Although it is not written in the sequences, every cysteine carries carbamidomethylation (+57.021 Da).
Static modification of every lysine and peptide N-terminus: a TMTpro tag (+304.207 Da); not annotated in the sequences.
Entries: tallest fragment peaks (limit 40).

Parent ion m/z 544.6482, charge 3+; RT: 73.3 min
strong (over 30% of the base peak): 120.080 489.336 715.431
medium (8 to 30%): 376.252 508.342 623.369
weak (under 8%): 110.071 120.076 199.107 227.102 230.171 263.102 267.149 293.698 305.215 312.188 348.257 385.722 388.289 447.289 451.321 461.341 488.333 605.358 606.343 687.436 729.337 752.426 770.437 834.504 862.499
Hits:
1. ALPEFFN[Deamidated]GK	99%
Modifications: deamidation on N7
Molecular formula: C65[13C]14H120N12[15N]4O20
Precursor mass error: +0.7 ppm
Share of listed intensity explained: 95%
Order not fixed by the main ion series: P3-E4
Peaks accounted for: imm F 120.08; internal PE-CO 199.11; internal PE 227.10; internal FN[Deamidated] 263.10; intact tag 305.22; y3^2 312.19; a1 348.26; b1 376.25; y4^2 385.72; y1 451.32; a2 461.34; b2 489.34; y2 508.34; y3-H2O 605.36; y3-NH3 606.34; y3 623.37; a4 687.44; b4 715.43; y4-H2O 752.43; y4 770.44; a5 834.50; b5 862.50

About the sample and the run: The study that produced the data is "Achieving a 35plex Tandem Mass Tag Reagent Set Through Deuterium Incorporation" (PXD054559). This one is from Homo sapiens. Conditions of this sample: material: cells. Enzyme used for proteolysis: trypsin. Fragmentation type: HCD.